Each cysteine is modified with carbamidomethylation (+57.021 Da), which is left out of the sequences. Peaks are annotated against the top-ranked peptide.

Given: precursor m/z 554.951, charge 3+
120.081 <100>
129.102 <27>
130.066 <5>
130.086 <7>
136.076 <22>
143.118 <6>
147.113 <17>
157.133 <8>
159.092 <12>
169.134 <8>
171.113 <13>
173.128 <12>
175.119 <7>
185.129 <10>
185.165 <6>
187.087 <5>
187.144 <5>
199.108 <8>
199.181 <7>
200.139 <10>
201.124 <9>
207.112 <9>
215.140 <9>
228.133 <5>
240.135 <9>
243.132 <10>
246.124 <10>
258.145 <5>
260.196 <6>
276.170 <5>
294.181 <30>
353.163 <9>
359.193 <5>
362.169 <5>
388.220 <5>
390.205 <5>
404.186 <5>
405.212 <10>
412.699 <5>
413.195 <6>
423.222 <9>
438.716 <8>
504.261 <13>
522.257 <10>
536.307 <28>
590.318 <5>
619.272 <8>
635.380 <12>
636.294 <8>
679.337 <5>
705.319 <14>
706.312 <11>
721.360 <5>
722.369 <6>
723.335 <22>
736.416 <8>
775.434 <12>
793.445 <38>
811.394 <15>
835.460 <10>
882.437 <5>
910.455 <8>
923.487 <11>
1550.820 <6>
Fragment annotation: 147.113 y1, 294.181 y2, 423.222 y3, 536.307 y4, 635.380 y5, 736.416 y6, 793.445 y7, 359.193 b3, 522.257 b4, 636.294 b5, 723.335 b6, 362.169 b6++, 129.102 y1-H2O, 130.086 y1-NH3, 276.170 y2-H2O, 405.212 y3-H2O, 775.434 y7-H2O, 388.220 y7-H2O++, 923.487 y8-NH3, 619.272 b5-NH3, 705.319 b6-H2O, 706.312 b6-NH3, 353.163 b6-H2O++, 173.128 TV-CO internal, 201.124 TV internal, 215.140 LE-CO internal, 240.135 GTV-H2O internal, 243.132 LE internal, 258.145 GTV internal, 390.205 LEF internal, 120.081 F immonium, 136.076 Y immonium
Candidate: KTEYNSFGTVLEFK
Probability correct: 0.98
Close rivals: none close
Calculated mass: 1661.8301 Da | Backbone bonds with an ion: 11 of 13 | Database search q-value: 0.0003 | From protein: Alpha-amylase (PSYICH_LOCUS12704, A0A9P0GIJ6) | Measured neutral mass: 1661.831 Da | Order not shown by the fragments: K1-E3

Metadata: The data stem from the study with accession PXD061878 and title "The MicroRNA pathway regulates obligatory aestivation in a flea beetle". Sample organism: Psylliodes chrysocephalus. Recorded for this sample: material: whole body, adult females (pool of 4). The peptides come from proteins digested with trypsin. Mass spectrometer Q Exactive, fragmentation HCD.